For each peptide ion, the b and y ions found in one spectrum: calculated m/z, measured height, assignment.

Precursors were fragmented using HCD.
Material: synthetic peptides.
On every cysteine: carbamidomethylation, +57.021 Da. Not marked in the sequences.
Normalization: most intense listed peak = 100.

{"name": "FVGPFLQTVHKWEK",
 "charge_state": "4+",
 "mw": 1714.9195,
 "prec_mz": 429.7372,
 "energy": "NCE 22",
 "mass_to_charge": [147.113, 243.134, 247.144, 304.166, 352.526, 364.198, 390.221, 401.218, 413.732, 439.243, 462.235, 464.256, 471.594, 490.602, 523.624, 528.285, 548.287, 584.827, 590.330, 658.362, 661.371, 706.888, 727.389, 735.399, 826.457],
 "intensity": [8, 8, 18, 9, 4, 9, 12, 18, 5, 4, 4, 46, 20, 79, 6, 100, 85, 60, 6, 39, 8, 4, 8, 8, 1],
 "ion": ["y1", "y5 3+", "b2", "b3", "y8 3+", "y5 2+", "y9 3+", "b4", "y6 2+", "y10 3+", "y3", "y7 2+", "y11 3+", "y12 3+", "y13 3+", "y8 2+", "b5", "y9 2+", "y4", "y10 2+", "b6", "y11 2+", "y5", "y12 2+", "y6"]}

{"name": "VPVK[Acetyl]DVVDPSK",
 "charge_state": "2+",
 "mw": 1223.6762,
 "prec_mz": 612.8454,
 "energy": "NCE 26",
 "mass_to_charge": [147.113, 197.128, 234.145, 296.197, 331.198, 446.225, 466.302, 514.785, 545.293, 563.311, 581.329, 644.361, 680.398, 759.388, 779.466, 894.493, 929.494, 1028.562, 1078.578, 1125.615],
 "intensity": [5, 9, 3, 3, 61, 5, 5, 5, 3, 100, 6, 3, 7, 10, 5, 39, 13, 11, 1, 4],
 "ion": ["y1", "b2", "y2", "b3", "y3", "y4", "b4", "y9 2+", "y5", "y10 2+", "b5", "y6", "b6", "y7", "b7", "b8", "y8", "y9", "b10", "y10"]}

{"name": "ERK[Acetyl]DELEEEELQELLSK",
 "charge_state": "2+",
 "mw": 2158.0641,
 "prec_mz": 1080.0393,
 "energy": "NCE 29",
 "mass_to_charge": [147.113, 234.145, 286.151, 347.229, 456.257, 460.313, 571.283, 589.356, 600.773, 665.294, 700.326, 717.414, 721.836, 785.865, 813.410, 830.498, 850.386, 906.929, 942.453, 959.541, 1006.987, 1200.538, 1217.626, 1329.580, 1442.665, 1570.723, 1588.795, 1699.766, 1812.850, 1925.934],
 "intensity": [22, 100, 4, 62, 6, 52, 38, 32, 23, 74, 8, 21, 25, 42, 20, 8, 84, 18, 40, 8, 13, 32, 7, 57, 31, 18, 6, 32, 13, 9],
 "ion": ["y1", "y2", "b2", "y3", "b3", "y4", "b4", "y5", "b9 2+", "b10 2+", "b5", "y6", "b11 2+", "b12 2+", "b6", "y7", "b13 2+", "b14 2+", "b7", "y8", "b16 2+", "b9", "y10", "b10", "b11", "b12", "y13", "b13", "b14", "b15"]}

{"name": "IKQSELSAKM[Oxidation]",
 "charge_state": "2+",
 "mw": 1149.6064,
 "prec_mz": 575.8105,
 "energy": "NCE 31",
 "mass_to_charge": [166.053, 242.186, 294.148, 365.185, 370.245, 452.217, 455.221, 457.277, 493.287, 519.268, 565.301, 586.320, 694.344, 699.404, 781.376, 786.436, 857.473, 909.435, 985.568, 1037.530],
 "intensity": [46, 58, 29, 17, 37, 37, 4, 5, 5, 96, 23, 15, 14, 9, 60, 9, 19, 100, 15, 4],
 "ion": ["y1", "b2", "y2", "y3", "b3", "y4", "y8 2+", "b4", "b9 2+", "y9 2+", "y5", "b5", "y6", "b6", "y7", "b7", "b8", "y8", "b9", "y9"]}

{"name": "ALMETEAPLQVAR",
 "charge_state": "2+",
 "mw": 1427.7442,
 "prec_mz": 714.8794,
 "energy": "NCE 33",
 "mass_to_charge": [175.119, 185.128, 246.156, 316.169, 342.214, 345.224, 377.732, 445.212, 473.283, 492.777, 546.259, 586.367, 675.302, 683.420, 746.339, 754.457, 883.500, 984.547, 1113.590, 1244.630],
 "intensity": [14, 48, 10, 11, 6, 8, 3, 5, 5, 1, 2, 3, 2, 100, 1, 58, 37, 55, 33, 12],
 "ion": ["y1", "b2", "y2", "b3", "y6 2+", "y3", "y7 2+", "b4", "y4", "y9 2+", "b5", "y5", "b6", "y6", "b7", "y7", "y8", "y9", "y10", "y11"]}

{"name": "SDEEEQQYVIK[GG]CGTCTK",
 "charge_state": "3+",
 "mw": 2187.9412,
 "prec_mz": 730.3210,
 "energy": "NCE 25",
 "mass_to_charge": [147.113, 203.066, 248.160, 332.109, 461.151, 484.718, 509.239, 541.260, 566.260, 590.194, 590.794, 672.326, 726.291, 736.355, 800.385, 846.311, 864.906, 929.427, 968.429, 993.948, 1009.375, 1081.513, 1108.443, 1180.581, 1343.645],
 "intensity": [17, 70, 10, 36, 19, 82, 11, 83, 42, 17, 26, 34, 100, 14, 28, 27, 57, 59, 75, 46, 26, 48, 23, 24, 24],
 "ion": ["y1", "b2", "y2", "b3", "b4", "y7 2+", "y4", "y8 2+", "y5", "b5", "y9 2+", "y10 2+", "y6", "y11 2+", "y12 2+", "b7", "y13 2+", "y14 2+", "y7", "y15 2+", "b8", "y8", "b9", "y9", "y10"]}

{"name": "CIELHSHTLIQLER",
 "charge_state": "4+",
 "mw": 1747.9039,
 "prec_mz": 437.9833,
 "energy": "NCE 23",
 "mass_to_charge": [175.119, 209.126, 273.156, 274.122, 304.162, 326.820, 327.157, 329.698, 364.515, 402.210, 403.165, 417.246, 439.203, 444.896, 489.727, 545.304, 546.269, 602.811, 658.388, 666.840],
 "intensity": [18, 7, 7, 4, 27, 5, 4, 9, 12, 9, 4, 100, 7, 12, 64, 86, 75, 38, 20, 9],
 "ion": ["y1", "y3 2+", "y4 2+", "b2", "y2", "b8 3+", "b5 2+", "y5 2+", "b9 3+", "b10 3+", "b3", "y3", "b7 2+", "b11 3+", "b8 2+", "y4", "b9 2+", "b10 2+", "y5", "b11 2+"]}

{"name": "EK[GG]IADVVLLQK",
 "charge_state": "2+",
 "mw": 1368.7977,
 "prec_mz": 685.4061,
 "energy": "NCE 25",
 "mass_to_charge": [147.113, 275.171, 372.188, 388.255, 435.240, 485.272, 491.782, 501.340, 548.324, 556.309, 600.408, 620.885, 671.336, 699.476, 770.404, 814.503, 869.473, 885.540, 982.557, 998.624, 1095.641, 1223.699],
 "intensity": [11, 27, 36, 28, 1, 31, 4, 35, 2, 5, 28, 14, 4, 22, 5, 38, 9, 100, 10, 95, 9, 4],
 "ion": ["y1", "y2", "b2", "y3", "b7 2+", "b3", "b8 2+", "y4", "b9 2+", "b4", "y5", "y10 2+", "b5", "y6", "b6", "y7", "b7", "y8", "b8", "y9", "b9", "b10"]}

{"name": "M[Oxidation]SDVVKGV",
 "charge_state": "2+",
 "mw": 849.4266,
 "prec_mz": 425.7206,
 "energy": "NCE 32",
 "mass_to_charge": [118.086, 175.108, 235.075, 251.173, 303.203, 350.102, 402.271, 449.170, 501.340, 548.238, 616.366, 703.398],
 "intensity": [15, 24, 26, 3, 100, 23, 64, 12, 24, 5, 19, 10],
 "ion": ["y1", "y2", "b2", "y5 2+", "y3", "b3", "y4", "b4", "y5", "b5", "y6", "y7"]}

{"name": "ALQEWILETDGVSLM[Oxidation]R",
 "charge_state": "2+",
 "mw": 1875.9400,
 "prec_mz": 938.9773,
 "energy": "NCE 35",
 "mass_to_charge": [175.119, 185.128, 313.187, 322.154, 435.238, 442.230, 522.270, 628.309, 678.360, 741.393, 793.387, 854.477, 894.435, 1023.478, 1136.562, 1249.646, 1435.725, 1564.768],
 "intensity": [30, 44, 64, 10, 4, 70, 38, 44, 68, 26, 18, 4, 44, 66, 100, 48, 22, 10],
 "ion": ["y1", "b2", "b3", "y2", "y3", "b4", "y4", "b5", "y6", "b6", "y7", "b7", "y8", "y9", "y10", "y11", "y12", "y13"]}

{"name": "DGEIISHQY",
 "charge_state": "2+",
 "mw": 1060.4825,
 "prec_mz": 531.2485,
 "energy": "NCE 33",
 "mass_to_charge": [173.056, 182.081, 302.098, 310.140, 415.182, 447.199, 534.231, 647.315, 752.357, 760.399, 880.416, 889.441],
 "intensity": [31, 14, 100, 18, 14, 35, 61, 79, 2, 33, 3, 3],
 "ion": ["b2", "y1", "b3", "y2", "b4", "y3", "y4", "y5", "b7", "y6", "b8", "y7"]}